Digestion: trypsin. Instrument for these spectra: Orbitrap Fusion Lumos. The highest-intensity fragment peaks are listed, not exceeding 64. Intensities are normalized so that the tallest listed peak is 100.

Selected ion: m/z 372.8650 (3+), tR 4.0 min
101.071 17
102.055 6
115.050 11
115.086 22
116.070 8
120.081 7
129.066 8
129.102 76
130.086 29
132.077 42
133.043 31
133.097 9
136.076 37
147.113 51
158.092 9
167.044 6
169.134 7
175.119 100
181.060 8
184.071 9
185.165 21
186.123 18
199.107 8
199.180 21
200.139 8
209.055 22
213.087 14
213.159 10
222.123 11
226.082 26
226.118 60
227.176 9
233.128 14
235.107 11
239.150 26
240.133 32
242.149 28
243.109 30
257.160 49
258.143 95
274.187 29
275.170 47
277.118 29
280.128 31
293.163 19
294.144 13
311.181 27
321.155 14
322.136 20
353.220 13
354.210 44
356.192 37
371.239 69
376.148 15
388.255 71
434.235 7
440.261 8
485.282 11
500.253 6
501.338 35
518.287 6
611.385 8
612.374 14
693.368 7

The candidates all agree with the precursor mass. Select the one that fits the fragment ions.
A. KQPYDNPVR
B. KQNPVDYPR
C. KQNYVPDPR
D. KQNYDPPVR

A (KQPYDNPVR). The b and y ions that match come to 7 for A, 2 for B, 2 for C and 5 for D.

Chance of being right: 99%
Ion assignments:
| m/z | ion |
|---|---|
| 101.071 | immonium Q |
| 120.081 | b(2)-H2O(2+) |
| 136.076 | immonium Y |
| 158.092 | y(1)-NH3 |
| 175.119 | y(1) |
| 186.123 | y(3)(2+) |
| 239.150 | b(2)-H2O |
| 240.133 | b(2)-NH3 |
| 257.160 | b(2) |
| 274.187 | y(2) |
| 354.210 | b(3) |
| 371.239 | y(3) |
| 376.148 | int(PYD) |
| 485.282 | y(4) |
| 500.253 | b(4)-NH3 |